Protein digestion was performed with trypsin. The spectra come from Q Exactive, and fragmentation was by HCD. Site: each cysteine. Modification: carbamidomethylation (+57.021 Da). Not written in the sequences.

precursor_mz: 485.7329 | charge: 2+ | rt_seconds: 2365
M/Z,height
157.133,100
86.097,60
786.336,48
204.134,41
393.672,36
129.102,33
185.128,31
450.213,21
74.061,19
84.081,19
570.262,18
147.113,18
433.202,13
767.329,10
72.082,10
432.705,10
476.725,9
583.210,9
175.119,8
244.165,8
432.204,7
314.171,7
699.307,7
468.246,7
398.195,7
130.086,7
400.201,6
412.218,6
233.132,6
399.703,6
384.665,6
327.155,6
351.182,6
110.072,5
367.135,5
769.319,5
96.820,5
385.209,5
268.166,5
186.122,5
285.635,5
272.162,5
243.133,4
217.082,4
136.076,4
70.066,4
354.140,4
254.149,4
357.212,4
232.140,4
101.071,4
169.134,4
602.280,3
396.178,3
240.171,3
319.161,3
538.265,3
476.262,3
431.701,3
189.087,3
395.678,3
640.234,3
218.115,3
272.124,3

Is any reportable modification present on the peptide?
Negative.

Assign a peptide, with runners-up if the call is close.
ALSEHNDGK
ID confidence: 0.99

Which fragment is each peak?
157.133 a2+ | 86.097 imm(L/I) | 786.336 y7+ | 204.134 y2+ | 393.672 y7++ | 129.102 y1-H2O+ | 185.128 b2+ | 450.213 y8++ | 84.081 imm(K-NH3) | 570.262 y5+ | 147.113 y1+ | 433.202 y4+ | 767.329 b7+ | 476.725 precursor-H2O++ | 244.165 a3+ | 699.307 y6+ | 130.086 y1-NH3+ | 384.665 y7-H2O++ | 110.072 imm(H) | 367.135 internal-HND | 186.122 y2-H2O+ | 285.635 y5++ | 272.162 b3+ | 217.082 internal-SE | 354.140 internal-SEH | 254.149 b3-H2O+ | 319.161 y3+ | 538.265 b5+ | 189.087 internal-SE-CO